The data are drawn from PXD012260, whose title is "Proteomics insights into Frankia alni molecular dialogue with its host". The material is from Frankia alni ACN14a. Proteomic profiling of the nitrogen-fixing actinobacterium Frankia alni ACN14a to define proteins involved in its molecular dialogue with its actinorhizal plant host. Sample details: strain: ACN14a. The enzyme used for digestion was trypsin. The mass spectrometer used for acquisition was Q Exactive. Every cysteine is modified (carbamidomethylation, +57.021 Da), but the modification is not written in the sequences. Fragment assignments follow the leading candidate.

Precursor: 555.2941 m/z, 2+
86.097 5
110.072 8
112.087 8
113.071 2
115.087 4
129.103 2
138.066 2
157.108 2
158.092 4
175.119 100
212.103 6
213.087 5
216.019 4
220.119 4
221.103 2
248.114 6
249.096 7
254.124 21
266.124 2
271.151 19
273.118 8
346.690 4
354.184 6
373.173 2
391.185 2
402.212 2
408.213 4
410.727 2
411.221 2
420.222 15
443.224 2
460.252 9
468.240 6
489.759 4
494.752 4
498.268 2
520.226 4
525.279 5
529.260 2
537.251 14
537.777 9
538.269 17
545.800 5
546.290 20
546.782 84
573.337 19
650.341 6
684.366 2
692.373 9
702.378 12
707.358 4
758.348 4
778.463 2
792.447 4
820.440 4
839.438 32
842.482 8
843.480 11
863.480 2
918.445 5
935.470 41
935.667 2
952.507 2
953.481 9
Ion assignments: 175.119: y1, 460.252: y4, 573.337: y5, 702.378: y6, 839.438: y7, 420.222: y7^2, 498.268: y8^2, 271.151: b2, 408.213: b3, 537.251: b4, 650.341: b5, 707.358: b6, 354.184: b6^2, 820.440: b7, 410.727: b7^2, 935.470: b8, 468.240: b8^2, 157.108: y1-H2O, 158.092: y1-NH3, 273.118: y2-NH3, 443.224: y4-NH3, 684.366: y6-H2O, 411.221: y7-H2O^2, 489.759: y8-NH3^2, 254.124: b2-NH3, 391.185: b3-NH3, 520.226: b4-NH3, 402.212: b7-NH3^2, 918.445: b8-NH3, 792.447: a7, 546.290: precursor-H2O^2, 546.782: precursor-NH3^2, 86.097: imm L/I, 110.072: imm H, 112.087: imm R-NH3
Peptide matches:
1. NRHEIGIDR 99%
PTMs: none
Precursor error: -0.1 ppm
Intensity explained: 77%
Bond coverage: 8 of 8
Observed mass: 1108.574 Da
Order not fixed by the main ion series: none